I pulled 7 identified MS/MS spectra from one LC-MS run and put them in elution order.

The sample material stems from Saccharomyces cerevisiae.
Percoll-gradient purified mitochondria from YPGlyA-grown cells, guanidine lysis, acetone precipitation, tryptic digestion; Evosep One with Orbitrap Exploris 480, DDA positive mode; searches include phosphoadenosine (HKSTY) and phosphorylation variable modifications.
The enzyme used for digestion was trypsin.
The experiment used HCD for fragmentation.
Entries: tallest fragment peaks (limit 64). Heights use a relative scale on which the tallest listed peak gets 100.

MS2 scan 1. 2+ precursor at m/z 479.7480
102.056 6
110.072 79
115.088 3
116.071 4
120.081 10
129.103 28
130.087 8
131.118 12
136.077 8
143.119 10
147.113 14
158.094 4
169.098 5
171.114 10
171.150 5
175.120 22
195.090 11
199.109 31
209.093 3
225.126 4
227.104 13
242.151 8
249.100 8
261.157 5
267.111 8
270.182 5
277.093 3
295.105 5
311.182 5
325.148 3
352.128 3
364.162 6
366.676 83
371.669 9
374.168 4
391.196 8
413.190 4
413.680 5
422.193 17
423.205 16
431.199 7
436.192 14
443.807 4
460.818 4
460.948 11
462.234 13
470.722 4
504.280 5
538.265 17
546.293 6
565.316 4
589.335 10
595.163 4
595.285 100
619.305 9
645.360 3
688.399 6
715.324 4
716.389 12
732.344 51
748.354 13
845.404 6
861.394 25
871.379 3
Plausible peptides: {"LPEDISER": 0.90}
Mods: none; Mass error: +4.9 ppm; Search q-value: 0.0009; Source protein: Uracil phosphoribosyltransferase (FUR1, P18562); Location: 124-131; Organism: Saccharomyces cerevisiae
Peak annotations:
imm E 102.056
y1-NH3 158.094
y1 175.120
y3-NH3 374.168
y3 391.196
y7^2 423.205
y4 504.280
y5 619.305
y6 748.354
y7 845.404

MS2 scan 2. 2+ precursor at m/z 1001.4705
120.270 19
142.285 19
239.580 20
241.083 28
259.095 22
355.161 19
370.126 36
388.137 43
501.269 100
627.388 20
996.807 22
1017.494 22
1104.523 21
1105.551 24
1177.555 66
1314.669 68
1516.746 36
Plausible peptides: {"EEEVNSPLSSTAEQPEQK": 0.90}
Mods: none; Mass error: +4.5 ppm; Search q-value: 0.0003; Source protein: 2-methoxy-6-polyprenyl-1,4-benzoquinol methylase, mitochondrial (COQ5, A6ZLV4); Location: 32-49; Organism: Saccharomyces cerevisiae
Peak annotations:
b2-H2O 241.083
b2 259.095
internal EQP 355.161
b3-H2O 370.126
b3 388.137
y4 501.269
y9 1017.494
y10 1104.523
y12 1314.669

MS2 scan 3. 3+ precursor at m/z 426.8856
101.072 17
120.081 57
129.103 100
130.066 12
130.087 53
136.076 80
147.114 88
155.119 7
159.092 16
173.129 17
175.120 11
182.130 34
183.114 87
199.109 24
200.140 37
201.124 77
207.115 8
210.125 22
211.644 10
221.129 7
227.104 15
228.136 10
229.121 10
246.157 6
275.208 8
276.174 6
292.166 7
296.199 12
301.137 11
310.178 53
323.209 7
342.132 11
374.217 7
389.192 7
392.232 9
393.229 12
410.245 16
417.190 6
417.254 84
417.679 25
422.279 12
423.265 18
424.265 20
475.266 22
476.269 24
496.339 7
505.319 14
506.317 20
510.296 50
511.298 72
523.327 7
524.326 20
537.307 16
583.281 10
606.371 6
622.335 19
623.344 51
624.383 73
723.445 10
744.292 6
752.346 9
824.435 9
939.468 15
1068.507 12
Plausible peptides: {"IPEDTWDFKK": 0.99}
Mods: none; Mass error: +4.5 ppm; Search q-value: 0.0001; Source protein: Pyruvate dehydrogenase E1 component subunit alpha, mitochondrial (PDA1, P16387); Location: 404-413; Organism: Saccharomyces cerevisiae
Peak annotations:
imm F 120.081
y1-H2O 129.103
y1-NH3 130.087
y1 147.114
imm W 159.092
y3^2 211.644
y2 275.208
y9^3 389.192
y3 422.279
y4 537.307
y9^2 583.281
y6 824.435
y7 939.468
y8 1068.507

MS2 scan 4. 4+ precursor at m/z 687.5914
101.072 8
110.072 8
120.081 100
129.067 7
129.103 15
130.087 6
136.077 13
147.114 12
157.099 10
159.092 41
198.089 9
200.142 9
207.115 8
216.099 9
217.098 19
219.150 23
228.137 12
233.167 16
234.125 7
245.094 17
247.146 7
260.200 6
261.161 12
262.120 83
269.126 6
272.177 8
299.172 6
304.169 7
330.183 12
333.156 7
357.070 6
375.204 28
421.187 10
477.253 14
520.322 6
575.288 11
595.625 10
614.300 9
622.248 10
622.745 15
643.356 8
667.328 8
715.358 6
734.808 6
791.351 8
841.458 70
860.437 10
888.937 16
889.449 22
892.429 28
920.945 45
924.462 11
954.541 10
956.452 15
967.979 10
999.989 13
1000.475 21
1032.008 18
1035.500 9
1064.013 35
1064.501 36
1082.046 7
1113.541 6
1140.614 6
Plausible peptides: {"FNLFVGASAGPEENRWAEHDM(+15.99)IIK": 0.99}
Mods: oxidation on M21; Mass error: +7.0 ppm; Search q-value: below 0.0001; Source protein: Acetyl-CoA hydrolase (ACH1, P32316); Location: 69-92; Organism: Saccharomyces cerevisiae
Peak annotations:
internal GA-CO 101.072
imm H 110.072
imm F 120.081
internal GA 129.067
y1-H2O 129.103
y1-NH3 130.087
y1 147.114
internal VG 157.099
imm W 159.092
internal GAS-H2O 198.089
internal NL-CO 200.142
internal GAS 216.099
internal FV-CO 219.150
internal NL 228.137
internal LF-CO 233.167
a2 234.125
b2-NH3 245.094
internal FV 247.146
y2 260.200
internal LF 261.161
b2 262.120
internal FVG 304.169
b3 375.204
y4 520.322
y15^3 614.300
y14-CH4SO^2 860.437
b9-H2O 889.449
y14^2 892.429
y15^2 920.945
y16-CH4SO^2 924.462
y16^2 956.452
y17-CH4SO^2 967.979
y17^2 999.989
y19-CH4SO^2 1032.008
y18^2 1035.500
y19^2 1064.013
y20^2 1113.541

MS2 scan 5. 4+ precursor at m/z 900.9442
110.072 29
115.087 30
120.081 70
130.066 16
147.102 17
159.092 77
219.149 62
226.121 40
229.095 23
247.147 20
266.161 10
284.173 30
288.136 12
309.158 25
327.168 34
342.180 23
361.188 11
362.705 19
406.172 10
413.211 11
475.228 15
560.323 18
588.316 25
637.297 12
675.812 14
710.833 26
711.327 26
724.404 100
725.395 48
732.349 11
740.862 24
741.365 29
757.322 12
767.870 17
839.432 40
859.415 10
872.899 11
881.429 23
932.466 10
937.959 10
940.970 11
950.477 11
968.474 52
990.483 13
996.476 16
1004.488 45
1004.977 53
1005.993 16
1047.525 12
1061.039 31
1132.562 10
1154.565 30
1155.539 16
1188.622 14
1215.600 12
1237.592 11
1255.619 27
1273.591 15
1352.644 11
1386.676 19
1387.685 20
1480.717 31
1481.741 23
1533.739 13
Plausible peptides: {"FVNNIFPYHGYIHNYGAIPQTWEDPTIEHK": 0.99}
Mods: none; Mass error: +6.0 ppm; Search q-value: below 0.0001; Source protein: Inorganic pyrophosphatase, mitochondrial (PPA2, P28239); Location: 112-141; Organism: Saccharomyces cerevisiae
Peak annotations:
imm H 110.072
imm F 120.081
imm W 159.092
a2 219.149
internal PQ 226.121
internal NN 229.095
b2 247.147
y2-H2O 266.161
y2 284.173
internal TW 288.136
internal PQT-H2O 309.158
internal PQT 327.168
internal NNI 342.180
b3 361.188
y6^2 362.705
internal NYGA 406.172
y3 413.211
b4 475.228
a5 560.323
b5 588.316
y6 724.404
y12-NH3^2 732.349
y12^2 740.862
y12^2 iso1 741.365
internal PQTWED 757.322
y7 839.432
y8-H2O 950.477
y8 968.474
b17^2 1004.488
b18^2 1061.039
b9 1132.562
y9 1154.565
b21-NH3^2 1215.600
y10-H2O 1237.592
y10 1255.619
b11 1352.644
y12 1480.717

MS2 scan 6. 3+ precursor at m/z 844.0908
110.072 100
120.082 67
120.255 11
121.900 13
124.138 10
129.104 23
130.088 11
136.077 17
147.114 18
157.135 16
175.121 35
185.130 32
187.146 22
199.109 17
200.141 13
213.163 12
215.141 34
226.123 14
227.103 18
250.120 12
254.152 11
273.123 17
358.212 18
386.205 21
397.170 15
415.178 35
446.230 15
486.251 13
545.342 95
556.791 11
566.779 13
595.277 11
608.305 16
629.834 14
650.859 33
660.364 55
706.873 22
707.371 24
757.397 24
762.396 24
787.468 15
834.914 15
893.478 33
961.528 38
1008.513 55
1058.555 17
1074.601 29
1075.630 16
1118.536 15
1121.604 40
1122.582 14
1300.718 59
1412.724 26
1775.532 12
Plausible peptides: {"NYHFNLIDTPGHIDFTIEVER": 0.90}
Mods: none; Mass error: +8.6 ppm; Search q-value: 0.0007; Source protein: Elongation factor G, mitochondrial (MEF1, P25039); Location: 141-161; Organism: Saccharomyces cerevisiae
Peak annotations:
imm H 110.072
imm F 120.082
imm Y 136.077
y1 175.121
internal TI-CO 187.146
internal TP 199.109
internal TI 215.141
a2 250.120
y3-NH3 386.205
b3-H2O 397.170
b3 415.178
b10^2 608.305
y10^2 629.834
y12^2 706.873
y12^2 iso1 707.371
y13^2 757.397
y7 893.478
y8 1008.513
y18^2 1058.555
b9 1118.536
y9 1121.604
y12 1412.724

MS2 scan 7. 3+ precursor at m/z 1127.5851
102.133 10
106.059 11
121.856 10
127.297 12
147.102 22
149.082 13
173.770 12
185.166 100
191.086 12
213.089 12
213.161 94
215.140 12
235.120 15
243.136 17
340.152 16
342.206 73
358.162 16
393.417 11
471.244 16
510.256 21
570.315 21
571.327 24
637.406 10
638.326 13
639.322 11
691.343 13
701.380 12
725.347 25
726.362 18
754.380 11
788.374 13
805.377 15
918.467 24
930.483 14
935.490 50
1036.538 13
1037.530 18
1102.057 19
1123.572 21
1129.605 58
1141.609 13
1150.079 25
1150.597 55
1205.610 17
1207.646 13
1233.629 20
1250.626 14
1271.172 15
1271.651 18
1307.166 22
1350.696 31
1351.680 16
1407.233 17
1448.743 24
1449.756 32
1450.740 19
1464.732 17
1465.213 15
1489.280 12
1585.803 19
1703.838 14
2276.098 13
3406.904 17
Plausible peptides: {"VIEIDLSAIEPHVNGPFTPDLSTPISQYAEK": 0.90}
Mods: none; Mass error: +4.4 ppm; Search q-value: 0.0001; Source protein: Homocitrate dehydratase, mitochondrial (ACO2, P39533); Location: 337-367; Organism: Saccharomyces cerevisiae
Peak annotations:
a2 185.166
internal PD 213.089
b2 213.161
internal IE-CO 215.140
internal PH 235.120
internal IE 243.136
internal EID-H2O 340.152
b3 342.206
internal EID 358.162
internal IEID 471.244
y4 510.256
b5 570.315
y5 638.326
y6 725.347
y8-NH3 918.467
y8 935.490
y9 1036.538
y10 1123.572
b21^2 1129.605
y22-NH3^2 1205.610
y12 1351.680
y13 1448.743
y13 iso1 1449.756